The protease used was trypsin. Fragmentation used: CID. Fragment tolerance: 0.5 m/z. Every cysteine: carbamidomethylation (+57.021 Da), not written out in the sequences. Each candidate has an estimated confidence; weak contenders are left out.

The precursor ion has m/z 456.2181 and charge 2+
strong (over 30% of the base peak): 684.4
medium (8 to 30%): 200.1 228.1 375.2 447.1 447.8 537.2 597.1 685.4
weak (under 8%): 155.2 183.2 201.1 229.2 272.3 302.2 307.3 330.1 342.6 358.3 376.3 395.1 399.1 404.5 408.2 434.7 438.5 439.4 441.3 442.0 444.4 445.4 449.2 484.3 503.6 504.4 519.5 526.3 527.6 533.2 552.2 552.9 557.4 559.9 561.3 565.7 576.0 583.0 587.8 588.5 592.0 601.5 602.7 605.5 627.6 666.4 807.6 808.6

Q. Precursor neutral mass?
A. Evaluating 2 × (m/z − 1.00728) gives 910.422 Da.

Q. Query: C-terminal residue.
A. K (lysine).

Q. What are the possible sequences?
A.
  NLFETCK, 99%

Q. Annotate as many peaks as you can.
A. 200.1 = a2, 228.1 = b2, 375.2 = b3, 376.3 = b3 iso1, 408.2 = y3, 447.1 = precursor-H2O(2+), 504.4 = b4, 537.2 = y4, 684.4 = y5, 685.4 = y5 iso1

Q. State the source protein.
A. Succinate--CoA ligase [ADP-forming] subunit alpha (sucD, P80865), residues 292 to 298.

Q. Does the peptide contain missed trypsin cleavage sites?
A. None were missed.